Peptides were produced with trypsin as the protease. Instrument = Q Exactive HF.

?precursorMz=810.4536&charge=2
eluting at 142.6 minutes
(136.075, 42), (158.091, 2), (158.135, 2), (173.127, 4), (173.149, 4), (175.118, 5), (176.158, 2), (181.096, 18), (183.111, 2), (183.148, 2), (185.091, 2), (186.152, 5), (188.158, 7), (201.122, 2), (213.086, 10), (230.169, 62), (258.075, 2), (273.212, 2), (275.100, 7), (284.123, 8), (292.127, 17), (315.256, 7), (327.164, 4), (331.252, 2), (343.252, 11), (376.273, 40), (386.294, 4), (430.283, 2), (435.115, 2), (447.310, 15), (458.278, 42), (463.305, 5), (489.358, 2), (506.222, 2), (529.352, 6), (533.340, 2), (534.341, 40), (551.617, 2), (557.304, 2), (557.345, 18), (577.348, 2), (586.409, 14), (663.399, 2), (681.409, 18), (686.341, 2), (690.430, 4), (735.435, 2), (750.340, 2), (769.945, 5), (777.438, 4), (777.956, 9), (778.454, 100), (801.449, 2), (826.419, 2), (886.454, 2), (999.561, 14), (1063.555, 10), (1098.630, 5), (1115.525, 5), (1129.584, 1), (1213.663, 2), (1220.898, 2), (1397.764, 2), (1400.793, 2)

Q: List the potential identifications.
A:
* [+229.1629]-LDVPM[+15.9949]ELNSK[+229.1629] [0.99]

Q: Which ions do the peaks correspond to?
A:
tag ion: 230.17
a1: 315.26
b1: 343.25
y1: 376.27
a2: 430.28
b2: 458.28
y2: 463.31
a3: 529.35
b3: 557.35
y3: 577.35
y4: 690.43
precursor-CH4SO^2+: 778.45
precursor-H2O^2+: 801.45
y7-CH4SO: 999.56
y7: 1063.56
y8-CH4SO: 1098.63

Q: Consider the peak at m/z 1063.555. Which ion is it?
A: m/z 1063.555 is identified as y7, representing the last 7 residues (PMELNSK), charge 1+.

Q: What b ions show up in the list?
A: b1, b2 and b3.

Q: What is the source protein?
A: Basal cell adhesion molecule (Bcam, Q9ESS6, Rattus norvegicus), residues 186 to 195.

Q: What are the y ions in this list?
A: y1, y2, y3, y4 and y7.